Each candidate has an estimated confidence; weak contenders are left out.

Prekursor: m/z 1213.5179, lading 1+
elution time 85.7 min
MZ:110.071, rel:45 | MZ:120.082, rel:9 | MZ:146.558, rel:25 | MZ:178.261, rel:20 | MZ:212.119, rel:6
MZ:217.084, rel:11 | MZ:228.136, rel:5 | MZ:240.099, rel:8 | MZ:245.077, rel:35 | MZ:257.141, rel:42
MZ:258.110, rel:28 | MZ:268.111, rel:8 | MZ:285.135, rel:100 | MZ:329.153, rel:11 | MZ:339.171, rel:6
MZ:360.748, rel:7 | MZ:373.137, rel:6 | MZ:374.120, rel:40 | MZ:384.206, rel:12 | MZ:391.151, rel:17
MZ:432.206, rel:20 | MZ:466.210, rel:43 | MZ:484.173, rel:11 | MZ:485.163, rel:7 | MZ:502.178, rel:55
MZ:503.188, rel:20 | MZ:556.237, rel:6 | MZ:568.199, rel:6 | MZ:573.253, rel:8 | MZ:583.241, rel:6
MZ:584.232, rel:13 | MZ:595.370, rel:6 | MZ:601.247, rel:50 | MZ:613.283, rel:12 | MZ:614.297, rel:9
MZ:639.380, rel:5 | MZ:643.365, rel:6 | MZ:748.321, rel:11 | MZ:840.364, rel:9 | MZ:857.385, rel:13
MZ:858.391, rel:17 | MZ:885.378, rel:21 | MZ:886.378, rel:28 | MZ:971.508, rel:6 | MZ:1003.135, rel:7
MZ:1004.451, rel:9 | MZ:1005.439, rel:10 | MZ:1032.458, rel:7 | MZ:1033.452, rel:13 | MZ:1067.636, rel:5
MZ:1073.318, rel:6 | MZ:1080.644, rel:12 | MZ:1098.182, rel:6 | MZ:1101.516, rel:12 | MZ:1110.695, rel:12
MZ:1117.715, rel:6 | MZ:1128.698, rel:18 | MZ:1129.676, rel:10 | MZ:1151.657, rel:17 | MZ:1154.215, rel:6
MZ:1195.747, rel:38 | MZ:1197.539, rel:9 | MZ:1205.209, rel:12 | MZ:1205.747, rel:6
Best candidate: DEEQVFHFY
Confidence in the match: high, 99%
Modifications: none; Elemental formula: C57H72N12O18; Monoisotopic mass: 1212.5088 Da; Explained intensity: 41%; Protein: DNA polymerase alpha catalytic subunit (POLA1, P09884); Position in protein: 336-344; Organism: Homo sapiens; Measured neutral mass: 1212.511 Da
Peak annotations: 110.071 [immonium H] | 120.082 [immonium F] | 217.084 [a2] | 245.077 [b2] | 329.153 [y2] | 374.120 [b3] | 384.206 [int(VFH)] | 432.206 [int(FHF)] | 466.210 [y3] | 484.173 [b4-H2O] | 502.178 [b4] | 573.253 [a5] | 583.241 [b5-H2O] | 601.247 [b5] | 613.283 [y4] | 748.321 [b6] | 857.385 [a7] | 885.378 [b7] | 1004.451 [a8] | 1032.458 [b8]

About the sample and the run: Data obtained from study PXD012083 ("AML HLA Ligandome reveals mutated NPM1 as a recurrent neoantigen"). Sample organism: Homo sapiens. The study profiles HLA class I and class II (HLA-DR) ligandomes of primary acute myeloid leukemia tumor samples and two AML cell lines to look for endogenous neoantigens from recurrent shared mutations such as NPM1. Thirteen patient PBMC samples were each measured three times with complementary acquisition methods on an Orbitrap Elite, and the cell lines were measured on a Fusion Lumos. Recorded for this sample: clinical group: acute myeloid leukemia; extract: HLA-bound peptides (immunoprecipitation). Enzyme field: none; sample not digested. Fragment ions were generated by HCD.